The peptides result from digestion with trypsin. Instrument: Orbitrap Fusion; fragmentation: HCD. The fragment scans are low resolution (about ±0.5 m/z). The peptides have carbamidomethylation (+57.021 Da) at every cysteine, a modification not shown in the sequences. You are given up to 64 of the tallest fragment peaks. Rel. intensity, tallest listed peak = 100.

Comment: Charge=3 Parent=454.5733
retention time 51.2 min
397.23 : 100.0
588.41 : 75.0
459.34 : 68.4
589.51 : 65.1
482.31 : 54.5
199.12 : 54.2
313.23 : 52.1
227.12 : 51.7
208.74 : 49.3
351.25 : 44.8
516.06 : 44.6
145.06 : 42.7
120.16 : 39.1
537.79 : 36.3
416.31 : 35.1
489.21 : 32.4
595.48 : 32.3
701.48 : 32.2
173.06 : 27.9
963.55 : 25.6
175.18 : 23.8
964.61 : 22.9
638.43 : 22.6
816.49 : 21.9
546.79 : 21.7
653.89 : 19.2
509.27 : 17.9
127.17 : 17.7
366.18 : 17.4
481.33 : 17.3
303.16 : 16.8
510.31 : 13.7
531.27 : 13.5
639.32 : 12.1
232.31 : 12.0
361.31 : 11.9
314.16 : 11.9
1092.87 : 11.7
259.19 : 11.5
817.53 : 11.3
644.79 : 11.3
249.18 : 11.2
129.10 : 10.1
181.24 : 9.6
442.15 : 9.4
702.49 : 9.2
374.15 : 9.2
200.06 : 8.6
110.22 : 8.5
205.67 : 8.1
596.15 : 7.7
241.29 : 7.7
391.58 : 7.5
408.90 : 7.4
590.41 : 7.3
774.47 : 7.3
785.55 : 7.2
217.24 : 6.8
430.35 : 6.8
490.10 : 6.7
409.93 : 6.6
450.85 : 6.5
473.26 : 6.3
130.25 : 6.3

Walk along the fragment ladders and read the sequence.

Precursor m/z 454.5733, charge 3+, neutral mass 1360.698 Da.

y series, read from the C-terminus, starting from water plus a proton (19.018):
y1 175.18: +156.16 = R
y2 303.16: +127.98 = K/Q
y3 416.31: +113.15 = L/I
y4 531.27: +114.96 = D
y5 588.41: +57.14 = G
y6 701.48: +113.07 = L/I
y7 816.49: +115.01 = D
y8 963.55: +147.06 = F
What is left from the last y ion to MH+: 398.16 = a gap (residues unknown)

b series, reading in from the N-terminus, initial value a proton (1.007):
b2 173.06: +172.05 = a gap, perhaps A + T, or D + G
b(n) 774.47: +601.41 = a gap (residues unknown)

Given the precursor mass, the b ion at 173.06 and the y ion at 963.55 break bonds that are 226.10 apart: a gap, perhaps E + P, or L/I + L/I

Reading, N- to C-terminus: [gap 172.05][gap 226.10]FDLGDL(K/Q)R (unresolved stretches are given as masses). L = Leu or Ile.

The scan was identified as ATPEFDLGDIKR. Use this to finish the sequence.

The gap of 172.05 is AT, calculated 172.085.
The gap of 226.10 is PE, calculated 226.095.
Its calculated mass is 1360.699 Da, and the precursor gives 1360.698.

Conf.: 99%
Peak annotations: 120.16 immonium F, 145.06 a2, 173.06 b2, 175.18 y1, 208.74 y3(2+), 303.16 y2, 351.25 y6(2+), 397.23 y10(3+), 408.90 y7(2+), 416.31 y3, 473.26 y8-18(2+), 482.31 y8(2+), 531.27 y4, 546.79 y9(2+), 588.41 y5, 595.48 y10(2+), 701.48 y6, 702.49 y6 13C, 774.47 b7, 816.49 y7, 817.53 y7 13C, 963.55 y8